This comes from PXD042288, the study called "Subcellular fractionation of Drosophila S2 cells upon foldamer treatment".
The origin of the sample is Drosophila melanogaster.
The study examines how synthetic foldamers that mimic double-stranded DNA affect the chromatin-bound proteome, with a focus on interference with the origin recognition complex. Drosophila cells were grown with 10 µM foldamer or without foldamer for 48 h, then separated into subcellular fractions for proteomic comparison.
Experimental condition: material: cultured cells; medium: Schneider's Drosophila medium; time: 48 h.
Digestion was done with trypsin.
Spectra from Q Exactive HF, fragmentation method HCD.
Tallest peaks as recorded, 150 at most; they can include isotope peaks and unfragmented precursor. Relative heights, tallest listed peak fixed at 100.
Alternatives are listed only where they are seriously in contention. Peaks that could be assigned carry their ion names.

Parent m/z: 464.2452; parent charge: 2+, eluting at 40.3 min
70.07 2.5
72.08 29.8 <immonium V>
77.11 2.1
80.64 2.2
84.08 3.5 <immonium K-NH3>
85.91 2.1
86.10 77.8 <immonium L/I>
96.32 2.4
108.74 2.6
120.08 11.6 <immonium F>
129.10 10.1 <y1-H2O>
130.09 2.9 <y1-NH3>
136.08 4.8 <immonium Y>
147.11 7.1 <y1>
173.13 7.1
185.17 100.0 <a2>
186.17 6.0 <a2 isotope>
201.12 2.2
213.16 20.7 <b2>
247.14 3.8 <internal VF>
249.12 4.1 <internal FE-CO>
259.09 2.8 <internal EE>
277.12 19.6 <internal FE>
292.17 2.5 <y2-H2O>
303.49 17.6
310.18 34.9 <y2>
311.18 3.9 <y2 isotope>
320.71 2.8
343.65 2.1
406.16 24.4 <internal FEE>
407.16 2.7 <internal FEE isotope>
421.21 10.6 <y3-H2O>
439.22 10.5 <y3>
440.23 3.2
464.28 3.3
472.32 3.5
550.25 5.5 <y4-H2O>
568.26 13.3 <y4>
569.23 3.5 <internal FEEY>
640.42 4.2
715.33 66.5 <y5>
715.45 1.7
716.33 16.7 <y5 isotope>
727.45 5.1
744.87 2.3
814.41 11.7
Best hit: LVFEEYK (99%)
Calculated monoisotopic mass: 926.4749 Da
Precursor mass error: +1.0 ppm
Share of listed intensity explained: 86%
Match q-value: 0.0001
Order not shown by the fragments: L1-V2